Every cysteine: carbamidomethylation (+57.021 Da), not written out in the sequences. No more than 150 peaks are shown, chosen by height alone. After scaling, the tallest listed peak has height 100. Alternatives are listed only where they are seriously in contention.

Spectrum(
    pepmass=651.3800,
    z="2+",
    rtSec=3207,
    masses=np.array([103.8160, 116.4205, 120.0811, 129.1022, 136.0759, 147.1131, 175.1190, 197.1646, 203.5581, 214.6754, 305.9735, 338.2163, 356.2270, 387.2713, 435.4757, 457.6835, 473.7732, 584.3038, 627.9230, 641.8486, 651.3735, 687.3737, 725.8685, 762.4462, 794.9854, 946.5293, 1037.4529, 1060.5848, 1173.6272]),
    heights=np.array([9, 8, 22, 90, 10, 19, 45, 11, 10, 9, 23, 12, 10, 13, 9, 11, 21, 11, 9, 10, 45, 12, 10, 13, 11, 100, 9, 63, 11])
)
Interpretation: KLNPSFLDLVR
Chance of being right: 0.99
Runners-up: none in contention
Modified residues: none
Chemical formula: C60H100N16O16
Theoretical neutral mass: 1300.7503 Da
Source protein: Solute carrier family 22 member 2 (SLC22A2, O15244)
Taxon: Homo sapiens
Precursor neutral mass: 1300.745 Da
Residues the ladder does not order: K1-L2, P4-S5, L7-D8, L9-V10
What each peak is: 175.1190 (y1), 387.2713 (y3), 762.4462 (y6), 946.5293 (y8), 473.7732 (y8 2+), 1060.5848 (y9), 356.2270 (b3), 687.3737 (b6), 338.2163 (b3-H2O), 120.0811 (Imm-F)

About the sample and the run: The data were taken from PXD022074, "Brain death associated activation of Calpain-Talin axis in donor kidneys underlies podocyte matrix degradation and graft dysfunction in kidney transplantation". organism=Homo sapiens. Recorded for this sample: run type: fraction series; material: kidney cortex biopsy, pooled; fraction: gel slice 05. Protein digestion was performed with trypsin. Data acquired on Q Exactive HF.